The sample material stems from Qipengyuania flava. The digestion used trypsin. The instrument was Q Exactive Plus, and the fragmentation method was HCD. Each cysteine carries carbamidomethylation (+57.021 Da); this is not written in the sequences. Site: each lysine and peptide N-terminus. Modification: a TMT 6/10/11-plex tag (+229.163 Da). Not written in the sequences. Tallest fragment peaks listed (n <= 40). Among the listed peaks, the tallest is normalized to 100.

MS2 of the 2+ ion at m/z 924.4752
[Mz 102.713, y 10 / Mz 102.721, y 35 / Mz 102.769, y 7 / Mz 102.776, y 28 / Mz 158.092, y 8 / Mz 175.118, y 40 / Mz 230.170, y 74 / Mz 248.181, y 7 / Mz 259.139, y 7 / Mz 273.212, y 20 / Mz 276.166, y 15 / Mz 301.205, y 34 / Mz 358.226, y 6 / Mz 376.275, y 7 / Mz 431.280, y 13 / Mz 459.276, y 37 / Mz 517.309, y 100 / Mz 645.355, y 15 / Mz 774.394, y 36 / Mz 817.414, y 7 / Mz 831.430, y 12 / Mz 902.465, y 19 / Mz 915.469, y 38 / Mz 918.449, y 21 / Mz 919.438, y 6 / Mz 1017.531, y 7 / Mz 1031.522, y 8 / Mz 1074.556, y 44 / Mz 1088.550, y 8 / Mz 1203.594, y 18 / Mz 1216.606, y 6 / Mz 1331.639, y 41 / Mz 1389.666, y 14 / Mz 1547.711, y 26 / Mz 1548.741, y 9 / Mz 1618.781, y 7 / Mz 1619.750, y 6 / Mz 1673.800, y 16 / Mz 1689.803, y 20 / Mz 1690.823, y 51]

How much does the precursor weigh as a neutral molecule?
A neutral mass of 1846.936 Da follows from (m/z − 1.00728) × 2.

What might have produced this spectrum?
AGTWEGSLGQDQLTR [99%]

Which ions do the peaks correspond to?
y4 at 517.309; tag ion at 230.170; y10 at 1074.556; b11 at 1331.639; y1 at 175.118; p-H2O²⁺ at 915.469; b3 at 459.276; b5 at 774.394; b1 at 301.205; b7 at 918.449; a1 at 273.212; y11 at 1203.594; b4 at 645.355; y2 at 276.166; y12 at 1389.666; a3 at 431.280; b8 at 1031.522; y1-NH3 at 158.092; b9 at 1088.550; y7 at 817.414; y9 at 1017.531; y2-NH3 at 259.139; b2 at 358.226; b10 at 1216.606

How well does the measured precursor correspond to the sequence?
Using the theoretical m/z of 924.4761, one obtains an error of -1.0 ppm.